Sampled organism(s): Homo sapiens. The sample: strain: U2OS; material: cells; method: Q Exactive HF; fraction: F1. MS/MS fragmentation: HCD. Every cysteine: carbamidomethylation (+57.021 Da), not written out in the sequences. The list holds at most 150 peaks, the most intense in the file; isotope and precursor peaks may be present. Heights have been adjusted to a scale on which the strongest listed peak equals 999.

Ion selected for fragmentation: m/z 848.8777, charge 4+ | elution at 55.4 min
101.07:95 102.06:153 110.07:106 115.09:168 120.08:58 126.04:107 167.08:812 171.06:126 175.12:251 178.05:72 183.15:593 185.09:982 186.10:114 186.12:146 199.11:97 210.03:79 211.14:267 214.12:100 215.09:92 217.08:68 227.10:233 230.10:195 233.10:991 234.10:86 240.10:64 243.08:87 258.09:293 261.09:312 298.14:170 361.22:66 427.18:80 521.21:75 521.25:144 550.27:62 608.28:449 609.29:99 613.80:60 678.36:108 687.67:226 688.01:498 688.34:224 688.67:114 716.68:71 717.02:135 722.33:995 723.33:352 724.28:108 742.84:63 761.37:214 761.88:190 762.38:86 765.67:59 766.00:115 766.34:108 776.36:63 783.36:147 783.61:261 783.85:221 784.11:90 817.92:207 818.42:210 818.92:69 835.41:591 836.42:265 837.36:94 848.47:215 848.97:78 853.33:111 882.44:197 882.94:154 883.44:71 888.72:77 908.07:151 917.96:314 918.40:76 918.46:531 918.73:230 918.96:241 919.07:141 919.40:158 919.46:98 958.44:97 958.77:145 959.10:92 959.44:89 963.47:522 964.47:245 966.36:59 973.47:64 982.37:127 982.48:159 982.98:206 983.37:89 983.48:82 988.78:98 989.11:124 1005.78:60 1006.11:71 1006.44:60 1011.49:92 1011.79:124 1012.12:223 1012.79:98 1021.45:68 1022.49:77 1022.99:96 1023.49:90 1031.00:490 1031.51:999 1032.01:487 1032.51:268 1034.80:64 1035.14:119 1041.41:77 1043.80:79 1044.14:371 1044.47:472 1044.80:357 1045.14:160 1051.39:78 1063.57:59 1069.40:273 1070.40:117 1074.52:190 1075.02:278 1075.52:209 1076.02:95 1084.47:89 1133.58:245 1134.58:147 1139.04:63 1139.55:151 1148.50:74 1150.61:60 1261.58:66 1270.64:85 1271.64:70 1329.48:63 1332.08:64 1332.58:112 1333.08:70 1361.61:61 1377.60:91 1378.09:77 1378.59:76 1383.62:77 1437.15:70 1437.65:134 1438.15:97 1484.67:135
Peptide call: M(+15.99)PCPLPCDEESPEAELHNHGIQINSCSVR [99%]
Calculated mass: 3391.4690 Da
Mass error: +3.7 ppm
Explained intensity: 49%
Cleavages seen: 17 of 28
Protein's organism: Homo sapiens
Neutral mass: 3391.482 Da
Residues whose order the peaks leave open: M1-E9, H17-N18, G20-I21, S27-V28
Identified fragments:
175.12: y1 +R
361.22: y3 +SV
521.25: y4 +C
608.28: y5 +S
722.33: y6 +N
835.41: y7 +I
963.47: y8 +Q
1133.58: y10 +GI
1270.64: y11 +H
761.37: y13 2+ +HN
817.92: y14 2+ +L
882.44: y15 2+ +E
917.96: y16 2+ +A
982.48: y17 2+ +E
1031.00: y18 2+ +P
687.67: y18 3+
1074.52: y19 2+ +S
716.68: y19 3+
1139.04: y20 2+ +E
973.47: y17-H2O 2+
1022.49: y18-NH3 2+
1332.08: y23-H2O 2+
1437.15: y25-H2O 2+
1437.65: y25-NH3 2+
298.14: int. PEA
427.18: int. PEAE
101.07: imm(Q)
102.06: imm(E)
110.07: imm(H)
609.29: y5 13C
688.01: y18 3+ 13C
688.34: y18 3+ 13C2
688.67: y18 3+ 13C3
717.02: y19 3+ 13C
723.33: y6 13C
761.88: y13 2+ 13C
762.38: y13 2+ 13C2
818.42: y14 2+ 13C
818.92: y14 2+ 13C2
836.42: y7 13C
882.94: y15 2+ 13C
883.44: y15 2+ 13C2
918.46: y16 2+ 13C
918.96: y16 2+ 13C2
919.46: y16 2+ 13C3
964.47: y8 13C
982.98: y17 2+ 13C
983.48: y17 2+ 13C2
1022.99: y18-NH3 2+ 13C
1023.49: y18-NH3 2+ 13C2
1031.51: y18 2+ 13C
1032.01: y18 2+ 13C2
1032.51: y18 2+ 13C3
1075.02: y19 2+ 13C
1075.52: y19 2+ 13C2
1076.02: y19 2+ 13C3
1134.58: y10 13C
1139.55: y20 2+ 13C
1271.64: y11 13C
1332.58: y23-H2O 2+ 13C
1333.08: y23-H2O 2+ 13C2
1438.15: y25-NH3 2+ 13C